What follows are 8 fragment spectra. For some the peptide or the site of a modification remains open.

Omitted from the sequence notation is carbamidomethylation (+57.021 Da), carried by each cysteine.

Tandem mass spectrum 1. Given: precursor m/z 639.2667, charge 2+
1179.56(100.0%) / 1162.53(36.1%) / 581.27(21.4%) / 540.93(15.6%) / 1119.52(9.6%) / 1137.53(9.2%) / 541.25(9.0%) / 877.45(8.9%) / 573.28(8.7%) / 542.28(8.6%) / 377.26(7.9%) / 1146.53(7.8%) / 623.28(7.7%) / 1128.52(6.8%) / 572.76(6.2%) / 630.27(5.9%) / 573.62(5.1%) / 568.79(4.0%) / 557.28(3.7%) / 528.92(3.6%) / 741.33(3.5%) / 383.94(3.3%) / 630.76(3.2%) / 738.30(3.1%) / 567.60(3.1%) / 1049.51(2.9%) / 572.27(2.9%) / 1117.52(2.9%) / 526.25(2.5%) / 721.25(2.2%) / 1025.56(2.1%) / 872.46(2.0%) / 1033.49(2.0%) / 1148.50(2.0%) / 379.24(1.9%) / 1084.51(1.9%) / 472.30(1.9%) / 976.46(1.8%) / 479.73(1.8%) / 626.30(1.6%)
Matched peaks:
721.25 y5
1148.50 y8 +RRD
557.28 b4
623.28 y5-H3PO4
738.30 y6-H3PO4
626.30 b5-H3PO4
741.33 b6-H3PO4
630.27 precursor-H2O++
630.76 precursor-NH3++
Interpretation: ERRDS(+79.97)DTYR
Match probability: 0.60
Could also be: ERRDSDT(+79.97)YR 0.30
Same sequence; the site is what is uncertain.
Source protein: Dual specificity protein kinase CLK3 (CLK3, P49761)
Species: Homo sapiens

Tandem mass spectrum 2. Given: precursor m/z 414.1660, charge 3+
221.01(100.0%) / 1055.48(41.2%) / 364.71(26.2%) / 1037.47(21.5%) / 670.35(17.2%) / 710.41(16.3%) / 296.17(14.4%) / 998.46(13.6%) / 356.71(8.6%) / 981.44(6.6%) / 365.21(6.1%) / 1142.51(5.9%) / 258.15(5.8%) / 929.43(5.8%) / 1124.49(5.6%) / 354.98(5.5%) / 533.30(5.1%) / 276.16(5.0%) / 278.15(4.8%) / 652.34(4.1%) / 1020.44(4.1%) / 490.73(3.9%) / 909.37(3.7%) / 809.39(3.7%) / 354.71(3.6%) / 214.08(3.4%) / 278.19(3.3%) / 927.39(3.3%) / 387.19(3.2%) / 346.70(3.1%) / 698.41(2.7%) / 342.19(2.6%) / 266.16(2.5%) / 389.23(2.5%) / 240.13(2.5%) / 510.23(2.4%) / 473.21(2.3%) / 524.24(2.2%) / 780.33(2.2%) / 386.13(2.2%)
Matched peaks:
276.16 y2 +EK
533.30 y4 +KE
670.35 y5 +H
929.43 y8 +GSD
258.15 y2-H2O
387.19 y3-H2O
652.34 y5-H2O
998.46 y9-H2O
1055.48 y10-H2O
214.08 b3-H3PO4
510.23 int DHKE
524.24 int HKEE
Interpretation: S(+79.97)GSGSDHKEEK
Match probability: 0.45
Could also be: SGS(+79.97)GSDHKEEK 0.40
Same sequence; the site is what is uncertain.
Source protein: Inositol hexakisphosphate kinase 1 (IP6K1, Q92551)
Species: Homo sapiens

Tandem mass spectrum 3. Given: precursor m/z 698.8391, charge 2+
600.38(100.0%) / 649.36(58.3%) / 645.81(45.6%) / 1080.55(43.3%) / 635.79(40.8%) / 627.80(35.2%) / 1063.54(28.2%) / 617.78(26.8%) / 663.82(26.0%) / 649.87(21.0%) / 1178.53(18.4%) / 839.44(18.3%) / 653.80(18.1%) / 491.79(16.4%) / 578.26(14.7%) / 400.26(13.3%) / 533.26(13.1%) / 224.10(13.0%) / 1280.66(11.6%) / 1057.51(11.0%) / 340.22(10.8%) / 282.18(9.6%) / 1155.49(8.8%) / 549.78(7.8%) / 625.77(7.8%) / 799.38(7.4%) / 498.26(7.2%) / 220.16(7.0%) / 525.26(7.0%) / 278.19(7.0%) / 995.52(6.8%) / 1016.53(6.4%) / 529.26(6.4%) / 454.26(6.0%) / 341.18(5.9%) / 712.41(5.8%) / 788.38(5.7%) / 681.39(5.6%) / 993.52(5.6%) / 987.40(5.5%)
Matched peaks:
533.26 y5
987.40 y9
1155.49 y11 +PA
578.26 y11++
788.38 y8-H3PO4
1057.51 y11-H3PO4
529.26 y11-H3PO4++
Interpretation: KLPATTAT(+79.97)PDSSK
Match probability: 0.55
Could also be: KLPATT(+79.97)ATPDSSK 0.30; KLPAT(+79.97)TATPDSSK 0.05
Same sequence; the site is what is uncertain.
Source protein: SH3 domain-containing kinase-binding protein 1 (SH3KBP1, Q96B97)
Species: Homo sapiens

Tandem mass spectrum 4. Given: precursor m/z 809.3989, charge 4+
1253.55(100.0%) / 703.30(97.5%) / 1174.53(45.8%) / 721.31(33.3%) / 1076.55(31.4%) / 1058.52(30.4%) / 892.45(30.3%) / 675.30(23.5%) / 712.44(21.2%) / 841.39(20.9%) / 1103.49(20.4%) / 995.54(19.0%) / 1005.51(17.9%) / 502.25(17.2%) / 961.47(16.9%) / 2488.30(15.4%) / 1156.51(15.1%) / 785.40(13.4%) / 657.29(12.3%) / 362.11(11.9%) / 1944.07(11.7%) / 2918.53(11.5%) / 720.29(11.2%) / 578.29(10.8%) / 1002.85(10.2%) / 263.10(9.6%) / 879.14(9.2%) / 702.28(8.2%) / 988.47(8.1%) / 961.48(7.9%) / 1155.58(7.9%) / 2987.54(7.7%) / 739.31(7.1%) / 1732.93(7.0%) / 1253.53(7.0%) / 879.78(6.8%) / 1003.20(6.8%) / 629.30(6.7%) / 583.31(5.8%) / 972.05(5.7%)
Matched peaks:
502.25 y4
785.40 y7 +PSV
995.54 y9 +PL
1732.93 y16
2488.30 y24
583.31 y5-H2O
2918.53 y28-H3PO4
Interpretation: MSS(+79.97)TIFSTGGKDPLSANHSLKPLPSVPEEK
Match probability: 0.30
Could also be: MSST(+79.97)IFSTGGKDPLSANHSLKPLPSVPEEK 0.20; MS(+79.97)STIFSTGGKDPLSANHSLKPLPSVPEEK 0.20; MSSTIFS(+79.97)TGGKDPLSANHSLKPLPSVPEEK 0.10; none of these 0.20
Same sequence; the site is what is uncertain.
Source protein: Serine/threonine-protein kinase PAK 2 (PAK2, Q13177)
Species: Homo sapiens

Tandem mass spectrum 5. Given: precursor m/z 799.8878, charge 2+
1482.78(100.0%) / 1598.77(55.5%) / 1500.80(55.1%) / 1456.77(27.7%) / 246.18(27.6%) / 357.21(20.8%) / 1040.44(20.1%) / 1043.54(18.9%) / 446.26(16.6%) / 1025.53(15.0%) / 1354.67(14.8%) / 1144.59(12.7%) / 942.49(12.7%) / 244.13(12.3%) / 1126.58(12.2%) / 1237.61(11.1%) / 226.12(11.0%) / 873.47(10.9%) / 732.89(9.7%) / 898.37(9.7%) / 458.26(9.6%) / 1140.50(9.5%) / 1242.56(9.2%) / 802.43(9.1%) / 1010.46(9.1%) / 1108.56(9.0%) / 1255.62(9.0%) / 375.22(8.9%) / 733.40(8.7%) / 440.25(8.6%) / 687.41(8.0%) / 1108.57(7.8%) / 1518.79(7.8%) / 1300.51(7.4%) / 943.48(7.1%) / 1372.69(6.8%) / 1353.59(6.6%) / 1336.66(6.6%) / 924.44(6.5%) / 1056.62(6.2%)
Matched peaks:
246.18 y2 +VK
375.22 y3 +E
446.26 y4 +A
687.41 y6 +QI
802.43 y7 +D
873.47 y8 +A
1242.56 y11 +TTS(+79.97)
244.13 b2 +KD
357.21 b3 +I
458.26 b4 +T
1040.44 b9
1353.59 b12 +IAE
942.49 y9-H3PO4
1043.54 y10-H3PO4
1144.59 y11-H3PO4
1372.69 y13-H3PO4
226.12 b2-H2O
440.25 b4-H2O
1126.58 b11-H3PO4
1255.62 b12-H3PO4
1354.67 b13-H3PO4
1598.77 precursor
Interpretation: KDITTS(+79.97)ADQIAEVK
Match probability: 0.90
Could also be: KDITT(+79.97)SADQIAEVK 0.05
Same sequence; the site is what is uncertain.
Monoisotopic mass: 1597.7600 Da
Source protein: Protein phosphatase Slingshot homolog 2 (SSH2, Q76I76)
Species: Homo sapiens

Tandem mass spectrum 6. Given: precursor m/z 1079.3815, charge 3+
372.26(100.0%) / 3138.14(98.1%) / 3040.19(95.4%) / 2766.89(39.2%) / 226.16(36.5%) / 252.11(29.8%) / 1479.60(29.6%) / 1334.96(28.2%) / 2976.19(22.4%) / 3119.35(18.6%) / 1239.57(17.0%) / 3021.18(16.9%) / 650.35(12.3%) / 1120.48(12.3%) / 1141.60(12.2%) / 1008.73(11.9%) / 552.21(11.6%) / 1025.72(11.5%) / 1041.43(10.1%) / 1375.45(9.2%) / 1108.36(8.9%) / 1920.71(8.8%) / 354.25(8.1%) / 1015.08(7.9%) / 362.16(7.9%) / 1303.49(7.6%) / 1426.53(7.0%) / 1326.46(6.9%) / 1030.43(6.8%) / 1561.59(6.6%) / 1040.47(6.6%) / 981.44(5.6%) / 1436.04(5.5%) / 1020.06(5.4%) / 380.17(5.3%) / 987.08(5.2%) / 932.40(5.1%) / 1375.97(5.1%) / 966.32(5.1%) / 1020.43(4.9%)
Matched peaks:
372.26 y3 +PKK
650.35 y5 +YD
252.11 b2 +HN
380.17 b3 +Q
552.21 b5 +GD
1375.45 b23++
354.25 y3-H2O
1120.48 y10-H3PO4
1479.60 y13-H3PO4
362.16 b3-H2O
966.32 b9-H3PO4
1561.59 b14-H3PO4
1920.71 b17-H3PO4
1326.46 b23-H3PO4++
2766.89 b24-H3PO4
Interpretation: HNQGDS(+79.97)DDDVEETHPM(+15.99)DGNDS(+79.97)DYDPKK
Match probability: 0.80
Could also be: HNQGDSDDDVEET(+79.97)HPM(+15.99)DGNDS(+79.97)DYDPKK 0.10
Same sequence; the site is what is uncertain.
Source protein: REST corepressor 3 (RCOR3, Q9P2K3)
Species: Homo sapiens

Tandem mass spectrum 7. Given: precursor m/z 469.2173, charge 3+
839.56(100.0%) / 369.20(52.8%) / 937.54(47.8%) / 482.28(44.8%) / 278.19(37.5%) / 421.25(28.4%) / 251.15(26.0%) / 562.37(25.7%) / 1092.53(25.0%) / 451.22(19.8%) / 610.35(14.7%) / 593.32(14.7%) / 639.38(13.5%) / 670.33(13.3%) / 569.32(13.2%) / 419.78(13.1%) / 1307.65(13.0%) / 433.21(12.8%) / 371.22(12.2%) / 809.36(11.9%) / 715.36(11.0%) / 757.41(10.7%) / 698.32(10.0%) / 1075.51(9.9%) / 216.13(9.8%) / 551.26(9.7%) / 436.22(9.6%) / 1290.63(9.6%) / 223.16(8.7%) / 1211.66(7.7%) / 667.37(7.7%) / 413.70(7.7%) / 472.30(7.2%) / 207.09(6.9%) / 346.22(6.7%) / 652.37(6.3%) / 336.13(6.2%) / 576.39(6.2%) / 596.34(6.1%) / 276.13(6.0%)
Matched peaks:
369.20 y3 +GHR
482.28 y4 +L
610.35 y5 +Q
757.41 y6 +F
216.13 b2 +SK
593.32 y5-NH3
1092.53 y9-H3PO4
551.26 b5-H3PO4
276.13 b5-H3PO4++
698.32 b6-H3PO4
413.70 b7-H3PO4++
Interpretation: SKS(+79.97)HEFQLGHR
Match probability: 0.95
Could also be: -
Monoisotopic mass: 1404.6300 Da
Source protein: Kinase suppressor of Ras 2 (KSR2, Q6VAB6)
Species: Homo sapiens

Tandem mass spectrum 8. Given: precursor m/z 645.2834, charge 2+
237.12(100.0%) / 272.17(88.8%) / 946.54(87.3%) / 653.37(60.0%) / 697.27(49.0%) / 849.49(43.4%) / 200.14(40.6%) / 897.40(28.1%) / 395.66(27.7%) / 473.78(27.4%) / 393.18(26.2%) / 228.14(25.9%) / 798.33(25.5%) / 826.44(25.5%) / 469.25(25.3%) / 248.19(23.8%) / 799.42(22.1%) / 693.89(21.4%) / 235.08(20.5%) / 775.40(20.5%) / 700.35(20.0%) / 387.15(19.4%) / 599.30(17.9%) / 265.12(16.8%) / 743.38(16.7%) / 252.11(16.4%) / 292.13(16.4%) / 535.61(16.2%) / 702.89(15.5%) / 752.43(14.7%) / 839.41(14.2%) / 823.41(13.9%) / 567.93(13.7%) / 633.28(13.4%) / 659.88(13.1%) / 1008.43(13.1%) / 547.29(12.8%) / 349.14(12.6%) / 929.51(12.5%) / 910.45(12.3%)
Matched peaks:
272.17 y2 +PR
697.27 y5 +PM(+15.99)T(+79.97)
349.14 y5++
798.33 y6 +T
897.40 y7 +V
265.12 b2 +TY
393.18 b3 +Q
599.30 y5-H3PO4
633.28 y5-CH4SO
700.35 y6-H3PO4
799.42 y7-H3PO4
1008.43 y8-NH3
237.12 a2
Interpretation: TYQVTPM(+15.99)T(+79.97)PR
Match probability: 0.99
Could also be: -
Monoisotopic mass: 1288.5523 Da
Source protein: Disks large-associated protein 5 (DLGAP5, Q15398)
Species: Homo sapiens

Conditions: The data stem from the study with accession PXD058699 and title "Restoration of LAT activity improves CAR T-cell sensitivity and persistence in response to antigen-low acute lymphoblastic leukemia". Source organism: Homo sapiens. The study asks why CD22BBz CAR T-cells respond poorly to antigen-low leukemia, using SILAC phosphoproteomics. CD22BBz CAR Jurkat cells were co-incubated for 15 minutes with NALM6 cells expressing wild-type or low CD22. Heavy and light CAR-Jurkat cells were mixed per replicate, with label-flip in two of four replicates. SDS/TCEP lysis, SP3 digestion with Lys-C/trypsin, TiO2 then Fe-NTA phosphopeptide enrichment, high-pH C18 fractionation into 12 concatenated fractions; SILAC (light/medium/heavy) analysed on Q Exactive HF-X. Digestion enzyme: trypsin. Note that the instrument was Q Exactive HF-X. Processing: isotope clusters collapsed and converted to charge 1; other peaks left as measured.